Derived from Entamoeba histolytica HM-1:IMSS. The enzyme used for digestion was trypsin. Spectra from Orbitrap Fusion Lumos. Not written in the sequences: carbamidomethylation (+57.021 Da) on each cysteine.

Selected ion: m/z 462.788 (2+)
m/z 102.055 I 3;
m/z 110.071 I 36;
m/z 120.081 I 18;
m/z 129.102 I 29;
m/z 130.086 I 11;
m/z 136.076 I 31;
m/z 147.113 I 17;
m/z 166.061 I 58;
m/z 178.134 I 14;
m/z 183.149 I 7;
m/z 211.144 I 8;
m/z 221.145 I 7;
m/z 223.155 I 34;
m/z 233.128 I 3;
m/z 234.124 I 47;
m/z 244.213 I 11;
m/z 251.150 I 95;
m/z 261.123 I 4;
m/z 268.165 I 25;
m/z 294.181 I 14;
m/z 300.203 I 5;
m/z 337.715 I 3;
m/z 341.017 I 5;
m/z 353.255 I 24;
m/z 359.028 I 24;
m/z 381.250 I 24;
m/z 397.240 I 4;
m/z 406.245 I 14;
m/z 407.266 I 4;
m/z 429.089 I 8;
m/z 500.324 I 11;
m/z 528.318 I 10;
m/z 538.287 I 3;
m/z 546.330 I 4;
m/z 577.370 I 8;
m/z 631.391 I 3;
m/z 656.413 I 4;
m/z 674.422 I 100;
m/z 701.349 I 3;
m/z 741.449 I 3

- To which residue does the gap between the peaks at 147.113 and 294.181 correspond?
  Gap: 147.068 | Match: phenylalanine (F) | Residue mass: 147.068

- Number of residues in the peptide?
  Residues: 8.

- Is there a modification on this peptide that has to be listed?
  No modification to report.

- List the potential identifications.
  * LHPLGLFK (prob. 99%)

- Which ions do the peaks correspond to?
  147.113 (y1), 294.181 (y2), 407.266 (y3), 577.370 (y5), 674.422 (y6), 337.715 (y6++), 406.245 (y7++), 251.150 (b2), 631.391 (b6), 129.102 (y1-H2O), 130.086 (y1-NH3), 223.155 (a2), 183.149 (PL-CO internal), 211.144 (PL internal), 268.165 (PLG internal), 381.250 (PLGL internal), 528.318 (PLGLF internal), 110.071 (H immonium), 120.081 (F immonium)